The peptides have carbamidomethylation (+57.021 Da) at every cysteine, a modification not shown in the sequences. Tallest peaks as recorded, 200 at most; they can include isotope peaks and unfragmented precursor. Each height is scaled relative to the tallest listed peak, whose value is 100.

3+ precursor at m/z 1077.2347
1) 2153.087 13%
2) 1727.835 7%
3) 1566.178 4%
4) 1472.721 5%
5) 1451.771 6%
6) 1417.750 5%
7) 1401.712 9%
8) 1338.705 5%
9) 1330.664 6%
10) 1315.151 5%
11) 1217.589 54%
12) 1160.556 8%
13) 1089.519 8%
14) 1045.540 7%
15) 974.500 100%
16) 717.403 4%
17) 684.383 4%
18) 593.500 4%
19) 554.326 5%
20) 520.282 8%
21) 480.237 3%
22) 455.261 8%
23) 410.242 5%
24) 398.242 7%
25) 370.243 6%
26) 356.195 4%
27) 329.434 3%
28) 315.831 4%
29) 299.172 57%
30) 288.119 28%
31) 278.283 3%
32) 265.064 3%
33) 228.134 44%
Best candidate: VQAVGVTSVAEPVQHAALAALGADPSGNVELMK - 90%
Mods: none
Bonds covered: 13 of 32
Protein: Aminotransferase (aspC, A0A060HHE7)
Fragment annotation: 520.28 is y4; 974.50 is y9; 1089.52 is y10; 1160.56 is y11; 1217.59 is y12; 1330.66 is y13; 1401.71 is y14; 1472.72 is y15; 1338.71 is y27^2; 228.13 is b2; 299.17 is b3; 398.24 is b4; 455.26 is b5; 554.33 is b6; 370.24 is a4; 356.20 is int(QAVG)

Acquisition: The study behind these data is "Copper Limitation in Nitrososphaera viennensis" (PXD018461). The specimen is from Nitrososphaera viennensis EN76. Conditions of this sample: strain: EN76; material: cells; treatment: copper limitation (TETA chelator); time: 13 days; extract: TRIzol protein extract. The enzyme used for digestion was trypsin. Instrument: Q Exactive Plus. Fragment m/z values are singly charged equivalents where a charge could be assigned, and as recorded otherwise.